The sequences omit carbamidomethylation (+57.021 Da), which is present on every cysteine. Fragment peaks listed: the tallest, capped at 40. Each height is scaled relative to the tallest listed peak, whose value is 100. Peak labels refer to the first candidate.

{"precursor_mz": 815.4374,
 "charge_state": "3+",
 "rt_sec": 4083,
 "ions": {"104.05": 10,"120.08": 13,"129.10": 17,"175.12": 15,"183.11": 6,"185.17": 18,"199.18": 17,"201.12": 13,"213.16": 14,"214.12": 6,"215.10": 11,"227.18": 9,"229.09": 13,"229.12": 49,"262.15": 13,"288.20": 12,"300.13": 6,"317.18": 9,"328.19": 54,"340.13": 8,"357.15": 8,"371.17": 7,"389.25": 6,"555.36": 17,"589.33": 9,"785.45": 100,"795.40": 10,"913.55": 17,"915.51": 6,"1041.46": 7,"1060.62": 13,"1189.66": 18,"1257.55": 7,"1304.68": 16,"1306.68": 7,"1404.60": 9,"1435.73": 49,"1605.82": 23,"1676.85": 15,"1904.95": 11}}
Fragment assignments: 175.12 (y1 +R) | 389.25 (y3 +IT) | 589.33 (y5 +AE) | 785.45 (y7 +PV) | 913.55 (y8 +K) | 1060.62 (y9 +F) | 1189.66 (y10 +E) | 1304.68 (y11 +D) | 1435.73 (y12 +M) | 1605.82 (y14 +GI) | 1676.85 (y15 +A) | 1904.95 (y17 +NN) | 229.12 (b2 +ID) | 328.19 (b3 +V) | 201.12 (a2) | 185.17 (int(VL-CO)) | 213.16 (int(VL)) | 214.12 (int(VN)) | 215.10 (int(DV)) | 229.09 (int(NN)) | 300.13 (int(NNA)) | 357.15 (int(NNAG)) | 104.05 (immonium M) | 120.08 (immonium F)
First choice: IDVLVNNAGIMDEFKPVAEITR
Estimated confidence: 99%
Alternative assignments: none in contention
Modifications: none; Chemical formula: C108H178N28O34S; Calculated mass: 2443.2781 Da; Error: +5.0 ppm; Share of listed intensity explained: 76%; Bonds covered: 14 of 21; Neutral mass: 2443.290 Da; Residues whose order the peaks leave open: I1-D2, L4-V5, G9-I10, P16-V17, A18-E19, I20-T21

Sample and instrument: Sample details: material: cell pellet. Cleaved with trypsin. The peptides were measured on Q Exactive.